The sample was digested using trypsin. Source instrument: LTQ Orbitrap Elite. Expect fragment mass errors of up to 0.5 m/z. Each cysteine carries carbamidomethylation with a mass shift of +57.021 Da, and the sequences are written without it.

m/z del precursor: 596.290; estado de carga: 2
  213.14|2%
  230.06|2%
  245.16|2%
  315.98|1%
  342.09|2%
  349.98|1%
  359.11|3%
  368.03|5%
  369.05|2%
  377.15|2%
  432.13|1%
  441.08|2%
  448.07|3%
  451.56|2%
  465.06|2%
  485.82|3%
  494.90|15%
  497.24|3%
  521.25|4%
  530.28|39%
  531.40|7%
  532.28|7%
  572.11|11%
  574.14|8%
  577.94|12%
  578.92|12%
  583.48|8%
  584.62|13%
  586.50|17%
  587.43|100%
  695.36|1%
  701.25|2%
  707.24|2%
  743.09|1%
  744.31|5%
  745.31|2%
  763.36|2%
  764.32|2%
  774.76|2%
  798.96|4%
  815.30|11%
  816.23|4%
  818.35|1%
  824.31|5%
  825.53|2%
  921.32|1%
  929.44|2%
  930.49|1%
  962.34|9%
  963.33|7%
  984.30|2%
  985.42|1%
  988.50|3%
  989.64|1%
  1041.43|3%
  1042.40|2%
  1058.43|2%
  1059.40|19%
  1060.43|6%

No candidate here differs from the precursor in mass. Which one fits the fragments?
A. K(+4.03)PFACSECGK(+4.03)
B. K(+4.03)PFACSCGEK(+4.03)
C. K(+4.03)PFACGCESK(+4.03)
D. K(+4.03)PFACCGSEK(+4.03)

Choice A (K(+4.03)PFACSECGK(+4.03)). b and y ions matched in the spectrum: 16 for A, 13 for B, 12 for C and 12 for D.

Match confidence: firm, 99%
Ion assignments:
587.43  precursor-H2O++
530.28  y9++
1059.40  y9
815.30  y7
962.34  y8
963.33  y8 isotope
1060.43  y9 isotope
368.03  y3
744.31  y6
824.31  b7
816.23  y7 isotope
359.11  b3-H2O
497.24  y4
745.31  y6 isotope
369.05  y3 isotope
695.36  b6